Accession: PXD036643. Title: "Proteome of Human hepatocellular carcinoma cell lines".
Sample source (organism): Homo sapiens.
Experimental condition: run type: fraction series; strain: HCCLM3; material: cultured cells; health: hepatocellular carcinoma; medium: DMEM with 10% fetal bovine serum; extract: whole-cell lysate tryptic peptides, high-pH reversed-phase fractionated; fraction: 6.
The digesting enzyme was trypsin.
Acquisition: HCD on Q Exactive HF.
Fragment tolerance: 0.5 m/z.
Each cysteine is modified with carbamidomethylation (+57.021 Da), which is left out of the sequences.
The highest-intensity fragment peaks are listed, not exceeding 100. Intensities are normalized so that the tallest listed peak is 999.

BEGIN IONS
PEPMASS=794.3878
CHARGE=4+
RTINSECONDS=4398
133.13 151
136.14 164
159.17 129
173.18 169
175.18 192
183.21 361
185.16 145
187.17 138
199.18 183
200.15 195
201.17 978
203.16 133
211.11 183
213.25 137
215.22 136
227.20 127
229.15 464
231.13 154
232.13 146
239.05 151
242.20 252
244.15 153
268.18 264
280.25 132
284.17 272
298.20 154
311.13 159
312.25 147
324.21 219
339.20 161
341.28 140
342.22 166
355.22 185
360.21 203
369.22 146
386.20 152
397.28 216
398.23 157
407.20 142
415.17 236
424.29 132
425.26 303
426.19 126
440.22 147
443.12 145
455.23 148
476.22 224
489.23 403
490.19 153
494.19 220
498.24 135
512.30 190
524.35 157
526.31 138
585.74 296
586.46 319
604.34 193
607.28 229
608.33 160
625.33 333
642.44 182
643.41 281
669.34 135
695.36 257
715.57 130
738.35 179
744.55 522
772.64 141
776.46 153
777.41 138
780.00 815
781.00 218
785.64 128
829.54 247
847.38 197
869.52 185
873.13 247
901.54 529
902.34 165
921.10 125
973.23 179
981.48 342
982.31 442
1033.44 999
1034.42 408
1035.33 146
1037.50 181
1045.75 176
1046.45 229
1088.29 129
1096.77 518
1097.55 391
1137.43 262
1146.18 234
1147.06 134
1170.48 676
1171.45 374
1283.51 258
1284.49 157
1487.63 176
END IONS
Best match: EVLTSLLQVTECGSVAGFLHGENEDEKGR (prob. 99%)
Molecular formula: C134H216N38O49S; Theoretical neutral mass: 3173.5299 Da; Error: -2.5 ppm; Matched intensity: 51%; Bond coverage: 20 of 28; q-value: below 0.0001; Protein match: TELO2-interacting protein 2 (TTI2, Q6NXR4); Position in protein: 174-202; Residues whose order the peaks leave open: E1-V2, T4-L6, L7-Q8, G13-S14, G17-F18, G21-E22, N23-E24
Labelled peaks:
* 175.18 = y1 +R
* 232.13 = y2 +G
* 360.21 = y3 +K
* 489.23 = y4 +E
* 604.34 = y5 +D
* 847.38 = y7 +NE
* 424.29 = y7++
* 1033.44 = y9 +GE
* 1170.48 = y10 +H
* 585.74 = y10++
* 1283.51 = y11 +L
* 642.44 = y11++
* 1487.63 = y13 +GF
* 744.55 = y13++
* 780.00 = y14++ +A
* 829.54 = y15++ +V
* 901.54 = y17++ +GS
* 981.48 = y18++ +C
* 1046.45 = y19++ +E
* 1096.77 = y20++ +T
* 1146.18 = y21++ +V
* 229.15 = b2 +EV
* 342.22 = b3 +L
* 643.41 = b6 +TSL
* 211.11 = b2-H2O
* 324.21 = b3-H2O
* 425.26 = b4-H2O
* 512.30 = b5-H2O
* 625.33 = b6-H2O
* 201.17 = a2
* 873.13 = y16++ or b17++
* 490.19 = y4 isotope
* 1034.42 = y9 isotope
* 1171.45 = y10 isotope
* 1284.49 = y11 isotope